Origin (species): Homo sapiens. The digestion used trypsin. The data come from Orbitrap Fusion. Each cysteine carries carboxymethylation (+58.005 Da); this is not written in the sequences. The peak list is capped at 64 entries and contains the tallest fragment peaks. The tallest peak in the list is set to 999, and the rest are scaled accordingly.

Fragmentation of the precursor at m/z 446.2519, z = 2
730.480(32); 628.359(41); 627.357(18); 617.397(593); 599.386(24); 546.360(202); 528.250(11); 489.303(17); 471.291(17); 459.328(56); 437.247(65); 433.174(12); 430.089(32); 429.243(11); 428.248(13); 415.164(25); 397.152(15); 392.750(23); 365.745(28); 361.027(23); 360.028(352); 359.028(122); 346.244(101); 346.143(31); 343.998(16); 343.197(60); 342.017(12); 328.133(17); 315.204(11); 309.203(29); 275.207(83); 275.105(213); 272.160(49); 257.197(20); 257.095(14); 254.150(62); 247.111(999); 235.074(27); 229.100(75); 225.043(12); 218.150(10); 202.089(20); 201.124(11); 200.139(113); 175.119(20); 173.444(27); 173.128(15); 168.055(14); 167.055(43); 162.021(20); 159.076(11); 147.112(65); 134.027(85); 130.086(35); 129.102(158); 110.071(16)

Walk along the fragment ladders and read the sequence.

The uncharged mass of the precursor at m/z 446.2519 (2+) is 890.489 Da.

y-ion series, C-terminus onward, starting at 19.018 (water plus a proton):
y1 147.112: +128.094 = K
y2 275.207: +128.095 = K
y3 346.244: +71.037 = A
y4 459.328: +113.084 = L/I
y5 546.360: +87.032 = S
y6 617.397: +71.037 = A
y7 730.480: +113.083 = L/I
Whole peptide (MH+) minus the last y ion: 161.02 = C(+58.01)

b fragments, read from the N-terminus, starting with one proton (1.007):
b2 275.105: +274.098 = a gap that may be C(+58.01) + L/I (this step gives no order)
b3 346.143: +71.038 = A
b4 433.174: +87.031 = S

The match is the peptide CLASIAKK. Its calculated mass is 890.490 Da. The steps do not tell L from I, so the letters chosen there are not shown by the ladders.

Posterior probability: 0.99
Labelled peaks: a2 247.111, y6 617.397, b2 275.105, y5 546.360, y1-H2O 129.102, int(AK) 200.139, y3 346.244, a1 134.027, y2 275.207, prec-H2O++ 437.247, y1 147.112, int(LAS-H2O) 254.150, int(ASIA) 343.197, y4 459.328, int(LAS) 272.160, y1-NH3 130.086, y7 730.480, b3 346.143, y6++ 309.203, y7++ 365.745, b4-H2O 415.164, y6-H2O 599.386, y2-H2O 257.197, b3-H2O 328.133, int(SI-CO) 173.128, b2-H2O 257.095, b4 433.174, b5-H2O 528.250, int(SI) 201.124, int(AS) 159.076